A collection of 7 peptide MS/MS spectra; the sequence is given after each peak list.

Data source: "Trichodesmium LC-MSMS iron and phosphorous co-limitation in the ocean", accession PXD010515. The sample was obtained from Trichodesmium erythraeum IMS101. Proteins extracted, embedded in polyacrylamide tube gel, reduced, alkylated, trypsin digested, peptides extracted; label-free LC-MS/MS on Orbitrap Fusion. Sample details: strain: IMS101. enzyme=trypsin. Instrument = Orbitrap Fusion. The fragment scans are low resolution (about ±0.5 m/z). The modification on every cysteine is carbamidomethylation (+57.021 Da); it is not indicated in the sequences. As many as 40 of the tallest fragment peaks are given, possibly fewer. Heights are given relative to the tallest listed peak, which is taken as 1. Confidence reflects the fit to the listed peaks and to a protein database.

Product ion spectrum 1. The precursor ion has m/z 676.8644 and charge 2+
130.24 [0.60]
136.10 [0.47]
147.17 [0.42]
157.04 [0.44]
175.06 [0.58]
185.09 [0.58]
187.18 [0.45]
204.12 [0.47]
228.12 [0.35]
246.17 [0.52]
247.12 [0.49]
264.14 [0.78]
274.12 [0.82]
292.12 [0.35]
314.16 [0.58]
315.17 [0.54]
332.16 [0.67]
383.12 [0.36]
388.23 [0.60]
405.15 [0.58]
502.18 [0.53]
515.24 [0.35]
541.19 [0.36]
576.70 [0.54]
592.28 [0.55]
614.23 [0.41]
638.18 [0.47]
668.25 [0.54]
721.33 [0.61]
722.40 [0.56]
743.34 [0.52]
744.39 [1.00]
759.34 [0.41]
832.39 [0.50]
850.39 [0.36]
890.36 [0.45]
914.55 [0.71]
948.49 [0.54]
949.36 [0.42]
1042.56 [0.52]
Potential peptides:
1. QYLVQEFIQGK (0.99)
Mods: none | Neutral mass: 1351.714 Da | Order taken from the database: Q1-Y2, V4-Q5, F7-I8
What each peak is: imm Y (136.10), y1 (147.17), y2 (204.12), a2 (264.14), b2-H2O (274.12), b2 (292.12), y3-H2O (314.16), y3 (332.16), b3 (405.15), y5 (592.28), y6 (721.33), b6-H2O (743.34), b7-H2O (890.36), y8 (948.49)

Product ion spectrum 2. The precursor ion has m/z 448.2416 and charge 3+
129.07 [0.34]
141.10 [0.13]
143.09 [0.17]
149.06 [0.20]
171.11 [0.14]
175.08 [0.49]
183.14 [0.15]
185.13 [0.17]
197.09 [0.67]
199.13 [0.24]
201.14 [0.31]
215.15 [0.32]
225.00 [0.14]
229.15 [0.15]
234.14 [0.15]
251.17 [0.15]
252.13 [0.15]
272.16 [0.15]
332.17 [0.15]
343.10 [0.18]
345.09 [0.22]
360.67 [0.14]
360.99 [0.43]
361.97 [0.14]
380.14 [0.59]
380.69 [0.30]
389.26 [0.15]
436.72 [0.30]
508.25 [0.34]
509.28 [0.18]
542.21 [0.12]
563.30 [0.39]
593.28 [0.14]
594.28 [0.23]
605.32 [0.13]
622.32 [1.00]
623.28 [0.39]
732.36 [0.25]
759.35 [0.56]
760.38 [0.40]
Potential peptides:
1. EIEVIHNYLGR (0.99)
Mods: none | Protein's organism: Trichodesmium erythraeum | Neutral mass: 1341.703 Da | Order taken from the database: E1-V4, L9-G10
What each peak is: y1 (175.08), a2 (215.15), b2-H2O (225.00), y3 (345.09), b6^2 (360.99), y6^2 (380.14), y7^2 (436.72), y4 (508.25), y5 (622.32), y5 13C (623.28), y6 (759.35)

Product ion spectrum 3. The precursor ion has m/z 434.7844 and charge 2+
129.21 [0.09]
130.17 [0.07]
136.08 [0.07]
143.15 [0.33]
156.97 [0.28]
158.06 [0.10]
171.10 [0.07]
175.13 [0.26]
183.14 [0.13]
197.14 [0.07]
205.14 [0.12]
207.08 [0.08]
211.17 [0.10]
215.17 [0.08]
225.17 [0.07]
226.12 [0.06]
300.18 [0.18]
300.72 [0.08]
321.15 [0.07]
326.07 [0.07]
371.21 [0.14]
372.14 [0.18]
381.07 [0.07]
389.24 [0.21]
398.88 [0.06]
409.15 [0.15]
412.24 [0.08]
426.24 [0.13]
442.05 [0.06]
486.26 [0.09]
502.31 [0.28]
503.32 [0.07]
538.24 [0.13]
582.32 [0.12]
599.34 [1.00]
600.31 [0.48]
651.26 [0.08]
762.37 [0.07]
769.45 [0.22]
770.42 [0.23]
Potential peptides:
1. VGLPLTLR (0.99)
Mods: none | Protein's organism: Trichodesmium erythraeum | Neutral mass: 867.554 Da | Order taken from the database: T6-L7
What each peak is: a2 (129.21), b2 (156.97), y1 (175.13), y5^2 (300.18), y3-H2O (371.21), y3-NH3 (372.14), y3 (389.24), y4 (502.31), y4 13C (503.32), y5-NH3 (582.32), y5 (599.34), y5 13C (600.31), y7 (769.45)

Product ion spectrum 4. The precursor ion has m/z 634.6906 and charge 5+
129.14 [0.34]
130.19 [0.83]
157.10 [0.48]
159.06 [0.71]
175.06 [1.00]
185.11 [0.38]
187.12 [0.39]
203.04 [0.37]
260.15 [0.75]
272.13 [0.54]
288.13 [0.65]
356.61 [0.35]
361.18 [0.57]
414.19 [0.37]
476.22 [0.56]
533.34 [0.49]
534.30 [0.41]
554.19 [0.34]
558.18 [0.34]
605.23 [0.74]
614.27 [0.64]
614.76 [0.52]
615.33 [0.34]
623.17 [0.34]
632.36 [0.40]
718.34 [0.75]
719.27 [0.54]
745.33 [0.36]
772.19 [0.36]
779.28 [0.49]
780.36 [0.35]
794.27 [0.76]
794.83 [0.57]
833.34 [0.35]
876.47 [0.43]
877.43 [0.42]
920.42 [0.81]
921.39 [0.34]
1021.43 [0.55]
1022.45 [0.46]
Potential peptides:
1. TTTWIWNLHADAHDFDSHTSDLEDVSR (0.90)
Mods: none | Protein's organism: Trichodesmium erythraeum | Neutral mass: 3168.417 Da | Order taken from the database: T3-H18, V25-S26
What each peak is: y1-H2O (157.10), imm W (159.06), y1 (175.06), b2-H2O (185.11), b2 (203.04), y3 (361.18), y4 (476.22), y5 (605.23), y6 (718.34), y7 (833.34), y8 (920.42), y8 13C (921.39), y9 (1021.43)

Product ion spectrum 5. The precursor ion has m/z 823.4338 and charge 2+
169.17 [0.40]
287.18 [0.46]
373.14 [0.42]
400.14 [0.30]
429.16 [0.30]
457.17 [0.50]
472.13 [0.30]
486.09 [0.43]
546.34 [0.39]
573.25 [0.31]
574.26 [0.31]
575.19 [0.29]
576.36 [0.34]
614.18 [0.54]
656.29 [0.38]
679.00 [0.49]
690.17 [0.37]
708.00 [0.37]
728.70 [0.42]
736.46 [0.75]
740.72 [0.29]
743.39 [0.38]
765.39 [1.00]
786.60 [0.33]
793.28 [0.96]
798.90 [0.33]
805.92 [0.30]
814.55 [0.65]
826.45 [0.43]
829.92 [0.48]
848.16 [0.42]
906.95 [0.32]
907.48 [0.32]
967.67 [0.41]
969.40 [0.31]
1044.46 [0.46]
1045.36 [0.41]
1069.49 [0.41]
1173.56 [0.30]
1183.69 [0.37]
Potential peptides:
1. ASQILNEM[Oxidation]GLVQQAK (0.90)
Mods: oxidation on M8 | Protein's organism: Trichodesmium erythraeum | Neutral mass: 1644.853 Da | Order taken from the database: A1-Q3, L5-M8, G9-L10, V11-K15
What each peak is: b3 (287.18), b4 (400.14), y5 (573.25), y7 (743.39), parent-H2O^2 (814.55)

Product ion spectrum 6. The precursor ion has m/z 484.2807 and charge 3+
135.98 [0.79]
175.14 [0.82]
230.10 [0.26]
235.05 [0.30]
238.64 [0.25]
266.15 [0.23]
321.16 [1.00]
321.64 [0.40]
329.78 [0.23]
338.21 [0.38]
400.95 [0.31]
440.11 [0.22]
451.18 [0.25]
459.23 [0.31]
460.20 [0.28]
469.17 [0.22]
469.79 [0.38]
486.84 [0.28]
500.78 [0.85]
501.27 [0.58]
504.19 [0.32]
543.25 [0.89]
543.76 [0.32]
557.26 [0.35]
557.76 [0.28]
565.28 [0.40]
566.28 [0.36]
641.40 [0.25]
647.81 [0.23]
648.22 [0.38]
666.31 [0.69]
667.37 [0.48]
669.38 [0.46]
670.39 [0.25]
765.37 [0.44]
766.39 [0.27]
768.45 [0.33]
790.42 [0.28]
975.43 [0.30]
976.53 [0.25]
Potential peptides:
1. YRRPIVTNIYR (0.99)
Mods: none | Protein's organism: Trichodesmium erythraeum | Neutral mass: 1449.820 Da | Order taken from the database: Y1-R3
What each peak is: imm Y (135.98), y1 (175.14), b3^2 (238.64), y2 (338.21), y7^2 (440.11), y3 (451.18), b3-NH3 (459.23), b8^2 (500.78), b9^2 (557.26), y4 (565.28), y5 (666.31), y6 (765.37), y6 13C (766.39), y8 (975.43)

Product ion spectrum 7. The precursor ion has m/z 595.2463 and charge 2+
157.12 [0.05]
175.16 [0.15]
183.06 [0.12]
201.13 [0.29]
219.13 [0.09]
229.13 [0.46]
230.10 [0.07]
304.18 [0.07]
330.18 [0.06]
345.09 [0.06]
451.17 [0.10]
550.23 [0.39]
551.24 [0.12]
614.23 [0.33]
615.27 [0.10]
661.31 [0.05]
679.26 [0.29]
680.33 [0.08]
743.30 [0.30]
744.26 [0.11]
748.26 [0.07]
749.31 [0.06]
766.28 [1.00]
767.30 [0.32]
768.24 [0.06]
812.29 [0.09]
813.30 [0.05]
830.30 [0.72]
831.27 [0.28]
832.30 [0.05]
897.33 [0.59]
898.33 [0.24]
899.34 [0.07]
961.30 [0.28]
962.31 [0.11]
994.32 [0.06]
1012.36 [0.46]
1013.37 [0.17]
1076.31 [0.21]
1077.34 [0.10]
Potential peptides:
1. LDMSEYM[Oxidation]ER (0.99)
Mods: oxidation on M7 | Neutral mass: 1188.478 Da | Order taken from the database: none
What each peak is: y1-H2O (157.12), y1 (175.16), a2 (201.13), b2 (229.13), y2 (304.18), y3 (451.17), y4 (614.23), y4 13C (615.27), y5 (743.30), y5 13C (744.26), y6-H2O (812.29), y6 (830.30), y6 13C (831.27), y7 (961.30), y7 13C (962.31), y8 (1076.31), y8 13C (1077.34)